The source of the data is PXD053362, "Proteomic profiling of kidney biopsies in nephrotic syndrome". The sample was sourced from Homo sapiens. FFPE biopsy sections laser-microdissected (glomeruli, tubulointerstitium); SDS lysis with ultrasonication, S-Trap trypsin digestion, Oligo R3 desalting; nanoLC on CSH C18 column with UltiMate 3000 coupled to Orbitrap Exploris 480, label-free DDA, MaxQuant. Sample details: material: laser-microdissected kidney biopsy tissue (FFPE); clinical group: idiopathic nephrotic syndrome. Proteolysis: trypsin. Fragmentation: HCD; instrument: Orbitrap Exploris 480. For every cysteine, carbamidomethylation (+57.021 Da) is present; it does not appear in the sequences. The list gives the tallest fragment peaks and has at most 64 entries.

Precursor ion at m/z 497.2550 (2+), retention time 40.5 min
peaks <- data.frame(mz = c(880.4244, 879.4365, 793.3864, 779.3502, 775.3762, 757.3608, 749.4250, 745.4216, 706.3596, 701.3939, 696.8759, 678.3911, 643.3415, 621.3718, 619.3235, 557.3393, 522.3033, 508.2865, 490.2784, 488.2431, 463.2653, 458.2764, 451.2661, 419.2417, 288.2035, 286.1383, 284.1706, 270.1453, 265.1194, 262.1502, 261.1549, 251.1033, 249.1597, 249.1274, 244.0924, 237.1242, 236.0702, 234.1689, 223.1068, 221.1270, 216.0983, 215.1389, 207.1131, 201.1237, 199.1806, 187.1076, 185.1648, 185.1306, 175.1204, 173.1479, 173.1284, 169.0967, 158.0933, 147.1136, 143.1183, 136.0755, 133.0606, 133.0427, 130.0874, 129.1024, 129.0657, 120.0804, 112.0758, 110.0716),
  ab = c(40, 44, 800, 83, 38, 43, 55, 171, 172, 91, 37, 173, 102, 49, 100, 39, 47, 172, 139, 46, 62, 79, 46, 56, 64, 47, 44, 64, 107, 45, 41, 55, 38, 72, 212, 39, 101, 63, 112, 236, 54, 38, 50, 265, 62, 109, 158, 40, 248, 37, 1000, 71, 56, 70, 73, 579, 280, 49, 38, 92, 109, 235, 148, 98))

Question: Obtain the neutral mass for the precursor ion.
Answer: (m/z − 1.00728) × 2 = 992.495 Da.

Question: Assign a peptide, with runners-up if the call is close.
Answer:
1) SLSSEALMR (99%)

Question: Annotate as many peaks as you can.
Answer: 173.13 is a(2) | 793.39 is y(7) | 201.12 is b(2) | 175.12 is y(1) | 706.36 is y(6) | 490.28 is y(4) | 619.32 is y(5) | 270.15 is b(3)-H2O | 419.24 is y(3) | 158.09 is y(1)-NH3 | 488.24 is precursor-H2O²⁺ | 775.38 is y(7)-H2O

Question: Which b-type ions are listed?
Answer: b2.

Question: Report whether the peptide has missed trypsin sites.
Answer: The peptide contains none.

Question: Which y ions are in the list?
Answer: y1, y3, y4, y5, y6 and y7.

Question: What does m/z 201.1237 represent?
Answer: The peak at m/z 201.1237 is assigned to b(2), which represents the first 2 residues (SL), charge 1+.